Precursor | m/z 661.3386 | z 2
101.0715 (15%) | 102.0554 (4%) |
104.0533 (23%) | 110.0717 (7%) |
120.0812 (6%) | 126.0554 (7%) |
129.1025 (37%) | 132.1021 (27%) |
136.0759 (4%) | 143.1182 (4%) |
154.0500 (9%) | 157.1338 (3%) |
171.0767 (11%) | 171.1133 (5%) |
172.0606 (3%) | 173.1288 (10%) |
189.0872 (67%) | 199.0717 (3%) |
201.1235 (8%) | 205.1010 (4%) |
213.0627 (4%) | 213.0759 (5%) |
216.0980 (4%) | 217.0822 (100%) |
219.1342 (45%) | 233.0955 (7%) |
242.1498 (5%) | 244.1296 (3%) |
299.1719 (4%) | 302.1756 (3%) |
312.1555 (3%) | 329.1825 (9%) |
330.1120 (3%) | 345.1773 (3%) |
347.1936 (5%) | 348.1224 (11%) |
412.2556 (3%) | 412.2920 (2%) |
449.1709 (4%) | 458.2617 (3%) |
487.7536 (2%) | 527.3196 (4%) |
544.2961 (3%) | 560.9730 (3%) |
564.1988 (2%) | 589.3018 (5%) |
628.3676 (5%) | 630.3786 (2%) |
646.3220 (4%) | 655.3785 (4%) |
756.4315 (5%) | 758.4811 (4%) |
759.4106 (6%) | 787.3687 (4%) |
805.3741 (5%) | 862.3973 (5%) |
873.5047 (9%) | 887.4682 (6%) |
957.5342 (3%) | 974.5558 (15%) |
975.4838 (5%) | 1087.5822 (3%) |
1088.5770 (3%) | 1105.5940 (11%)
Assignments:
- y1, 132.1021
- y2, 219.1342
- y3, 347.1936
- y6, 630.3786
- y7, 758.4811
- y8, 873.5047
- y9, 974.5558
- y10, 1105.5940
- b2, 217.0822
- b3, 348.1224
- b4, 449.1709
- b5, 564.1988
- b7, 805.3741
- b8, 862.3973
- b9, 975.4838
- y2-H2O, 201.1235
- y3-H2O, 329.1825
- y9-NH3, 957.5342
- y10-H2O, 1087.5822
- y10-NH3, 1088.5770
- y10-H2O++, 544.2961
- b2-H2O, 199.0717
- b3-H2O, 330.1120
- b7-H2O, 787.3687
- a2, 189.0872
- LG-CO internal, 143.1182
- LG internal, 171.1133
- MT-CO internal, 205.1010
- QS internal, 216.0980
- MT internal, 233.0955
- LQ internal, 242.1498
- DK internal, 244.1296
- GLQ internal, 299.1719
- TDK internal, 345.1773
- LGLQ internal, 412.2556
- KLGL internal, 412.2920
- TDKL internal, 458.2617
- immonium Q, 101.0715
- immonium E, 102.0554
- immonium M, 104.0533
Assignment: SEMTDKLGLQSL - near certain, 99%
Molecular formula: C55H96N14O21S | Theoretical neutral mass: 1320.6595 Da | Precursor error: +2.4 ppm | Intensity explained: 74% | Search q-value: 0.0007 | Protein match: ADP-ribosylation factor 4 (ARF4, P18085) | Species: Homo sapiens | Neutral mass: 1320.663 Da

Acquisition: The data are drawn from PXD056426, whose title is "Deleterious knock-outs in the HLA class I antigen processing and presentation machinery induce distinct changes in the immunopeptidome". The origin of the sample is Homo sapiens. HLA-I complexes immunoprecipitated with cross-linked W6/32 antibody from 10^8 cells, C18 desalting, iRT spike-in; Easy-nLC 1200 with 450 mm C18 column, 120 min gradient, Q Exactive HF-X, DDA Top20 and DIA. Conditions of this sample: strain: HAP1; material: cultured cells; extract: HLA class I immunopeptides (W6/32 immunoprecipitation). The spectra come from peptides that were not subjected to protease digestion. Fragmentation was done with HCD.